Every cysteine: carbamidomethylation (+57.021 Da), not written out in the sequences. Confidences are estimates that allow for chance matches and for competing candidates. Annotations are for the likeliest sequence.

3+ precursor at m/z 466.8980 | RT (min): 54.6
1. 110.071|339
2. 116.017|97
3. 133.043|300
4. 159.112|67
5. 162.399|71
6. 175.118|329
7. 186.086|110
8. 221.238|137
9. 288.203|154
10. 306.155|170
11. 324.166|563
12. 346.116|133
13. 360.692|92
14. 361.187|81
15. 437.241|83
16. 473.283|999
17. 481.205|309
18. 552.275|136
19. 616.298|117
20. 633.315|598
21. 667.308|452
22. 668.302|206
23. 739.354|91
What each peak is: y1 = 175.118 | y2 = 288.203 | y4 = 473.283 | y5 = 633.315 | b3 = 324.166 | b5 = 552.275 | b6 = 667.308 | y5-17 = 616.298 | b3-18 = 306.155 | a2 = 159.112 | internal GQ = 186.086 | internal CGQ = 346.116 | internal HIDD = 481.205 | immonium H = 110.071 | immonium C(cam) = 133.043
Potential peptides:
  SVHIDDVCGQIR: 99%
Monoisotopic mass: 1397.6721 Da | Precursor error: +0.0 ppm | Explained intensity: 85% | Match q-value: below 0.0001 | Taxon: Streptococcus pneumoniae | Precursor neutral mass: 1397.672 Da

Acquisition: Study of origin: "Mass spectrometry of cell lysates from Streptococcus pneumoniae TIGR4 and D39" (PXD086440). Organisms in this study: Streptococcus pneumoniae TIGR4 and Streptococcus pneumoniae D39. Conditions of this sample: strain: TIGR4; genotype: wild type; material: cell lysate; extract: size-exclusion fractions 4-5, >10 kDa, SDS-PAGE band. The digesting enzyme was trypsin. Recorded on Q Exactive HF.